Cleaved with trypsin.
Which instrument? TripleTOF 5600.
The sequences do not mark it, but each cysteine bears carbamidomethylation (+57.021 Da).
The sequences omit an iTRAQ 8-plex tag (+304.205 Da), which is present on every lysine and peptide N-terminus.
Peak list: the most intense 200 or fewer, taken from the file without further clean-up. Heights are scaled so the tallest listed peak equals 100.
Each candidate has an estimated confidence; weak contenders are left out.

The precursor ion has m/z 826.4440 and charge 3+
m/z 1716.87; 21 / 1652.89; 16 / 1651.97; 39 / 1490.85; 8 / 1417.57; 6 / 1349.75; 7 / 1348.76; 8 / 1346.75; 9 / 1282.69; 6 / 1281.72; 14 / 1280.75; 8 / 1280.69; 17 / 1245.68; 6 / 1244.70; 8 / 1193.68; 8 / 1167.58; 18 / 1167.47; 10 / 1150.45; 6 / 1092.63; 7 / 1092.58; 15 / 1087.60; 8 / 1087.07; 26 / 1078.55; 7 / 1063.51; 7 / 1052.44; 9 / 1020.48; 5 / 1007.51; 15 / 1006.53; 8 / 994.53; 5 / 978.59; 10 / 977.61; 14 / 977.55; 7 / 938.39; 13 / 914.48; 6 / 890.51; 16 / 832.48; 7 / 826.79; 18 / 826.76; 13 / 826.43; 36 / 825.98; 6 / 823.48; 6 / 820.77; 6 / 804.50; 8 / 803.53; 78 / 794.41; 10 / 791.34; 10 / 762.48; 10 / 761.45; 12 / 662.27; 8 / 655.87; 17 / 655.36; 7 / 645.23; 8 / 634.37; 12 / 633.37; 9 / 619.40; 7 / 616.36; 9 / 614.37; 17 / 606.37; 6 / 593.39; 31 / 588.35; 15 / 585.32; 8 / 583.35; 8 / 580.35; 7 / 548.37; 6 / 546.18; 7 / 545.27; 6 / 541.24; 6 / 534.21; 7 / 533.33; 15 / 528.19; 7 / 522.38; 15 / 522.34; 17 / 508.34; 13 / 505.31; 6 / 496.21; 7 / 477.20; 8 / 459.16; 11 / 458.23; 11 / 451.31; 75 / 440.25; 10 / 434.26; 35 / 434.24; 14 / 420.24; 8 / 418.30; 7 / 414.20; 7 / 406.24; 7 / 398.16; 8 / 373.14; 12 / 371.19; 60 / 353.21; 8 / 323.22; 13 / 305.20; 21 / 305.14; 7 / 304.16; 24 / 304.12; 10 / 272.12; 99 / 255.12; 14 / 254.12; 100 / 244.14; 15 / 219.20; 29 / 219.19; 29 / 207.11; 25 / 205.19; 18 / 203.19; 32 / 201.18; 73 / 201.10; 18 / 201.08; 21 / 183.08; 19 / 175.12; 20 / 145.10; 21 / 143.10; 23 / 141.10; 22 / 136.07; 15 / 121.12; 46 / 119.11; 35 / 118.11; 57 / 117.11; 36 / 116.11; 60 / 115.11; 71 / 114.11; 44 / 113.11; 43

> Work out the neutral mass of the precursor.
A neutral mass of 2476.310 Da follows from (m/z − 1.00728) × 3.

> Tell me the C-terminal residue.
It is lysine (K).

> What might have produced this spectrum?
EVTKEDYNEFYK (99%)

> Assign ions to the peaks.
113.11 reporter ion, 114.11 reporter ion, 115.11 reporter ion, 116.11 reporter ion, 117.11 reporter ion, 118.11 reporter ion, 119.11 reporter ion, 121.12 reporter ion, 136.07 imm Y, 434.26 b1, 451.31 y1, 533.33 b2, 606.37 a3, 614.37 y2, 616.36 b3-H2O, 634.37 b3, 655.87 b6++, 761.45 y3, 794.41 b8++, 820.77 p-NH3+++, 1167.58 y6, 1716.87 b9